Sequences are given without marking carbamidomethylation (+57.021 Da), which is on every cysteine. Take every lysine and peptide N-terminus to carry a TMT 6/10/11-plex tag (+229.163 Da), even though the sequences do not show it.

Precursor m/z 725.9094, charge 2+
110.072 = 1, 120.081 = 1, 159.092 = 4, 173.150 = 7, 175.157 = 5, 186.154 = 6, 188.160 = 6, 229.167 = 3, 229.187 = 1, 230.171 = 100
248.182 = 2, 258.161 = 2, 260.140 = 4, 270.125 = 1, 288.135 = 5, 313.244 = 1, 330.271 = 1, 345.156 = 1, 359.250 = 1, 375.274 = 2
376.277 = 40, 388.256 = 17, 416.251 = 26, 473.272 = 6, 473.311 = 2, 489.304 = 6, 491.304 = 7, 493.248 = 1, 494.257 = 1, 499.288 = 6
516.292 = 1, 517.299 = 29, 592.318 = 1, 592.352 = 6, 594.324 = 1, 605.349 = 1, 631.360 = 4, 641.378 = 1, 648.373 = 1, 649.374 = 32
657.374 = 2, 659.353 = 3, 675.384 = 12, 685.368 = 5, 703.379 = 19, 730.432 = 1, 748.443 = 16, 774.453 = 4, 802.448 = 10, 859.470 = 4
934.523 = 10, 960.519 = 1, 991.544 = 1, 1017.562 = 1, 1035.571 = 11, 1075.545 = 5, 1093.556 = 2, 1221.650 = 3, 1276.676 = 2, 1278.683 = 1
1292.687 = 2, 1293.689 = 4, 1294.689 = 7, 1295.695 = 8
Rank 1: WTWVGTN[+0.9840]K (0.99)
Bonds covered: 7 of 7
Annotated peaks:
110.072 = 1 [none], 120.081 = 1 [none], 159.092 = 4 [Imm-W], 173.150 = 7 [none], 175.157 = 5 [none], 186.154 = 6 [none], 188.160 = 6 [none], 229.167 = 3 [none], 229.187 = 1 [none], 230.171 = 100 [cleaved tag]
248.182 = 2 [none], 258.161 = 2 [none], 260.140 = 4 [int(TW-CO)], 270.125 = 1 [int(TW-H2O)], 288.135 = 5 [int(TW)], 313.244 = 1 [none], 330.271 = 1 [none], 345.156 = 1 [none], 359.250 = 1 [y1-NH3], 375.274 = 2 [none]
376.277 = 40 [y1], 388.256 = 17 [a1], 416.251 = 26 [b1], 473.272 = 6 [none], 473.311 = 2 [none], 489.304 = 6 [a2], 491.304 = 7 [y2], 493.248 = 1 [none], 494.257 = 1 [none], 499.288 = 6 [b2-H2O]
516.292 = 1 [none], 517.299 = 29 [b2], 592.318 = 1 [none], 592.352 = 6 [y3], 594.324 = 1 [none], 605.349 = 1 [none], 631.360 = 4 [y4-H2O], 641.378 = 1 [none], 648.373 = 1 [none], 649.374 = 32 [y4]
657.374 = 2 [none], 659.353 = 3 [none], 675.384 = 12 [a3], 685.368 = 5 [b3-H2O], 703.379 = 19 [b3], 730.432 = 1 [y5-H2O], 748.443 = 16 [y5], 774.453 = 4 [a4], 802.448 = 10 [b4], 859.470 = 4 [b5]
934.523 = 10 [y6], 960.519 = 1 [b6], 991.544 = 1 [none], 1017.562 = 1 [y7-H2O], 1035.571 = 11 [y7], 1075.545 = 5 [b7], 1093.556 = 2 [none], 1221.650 = 3 [none], 1276.676 = 2 [none], 1278.683 = 1 [none]
1292.687 = 2 [none], 1293.689 = 4 [none], 1294.689 = 7 [none], 1295.695 = 8 [none]

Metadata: The sample under study is from Mus musculus. Islet proteins digested, TMT labeled, sequential TiO2 enrichment of phosphopeptides and formerly sialylated N-linked glycopeptides; LC-MS/MS on Orbitrap Fusion Lumos and Q Exactive HF. The sample: strain: C57BL/6J; material: pancreatic islets.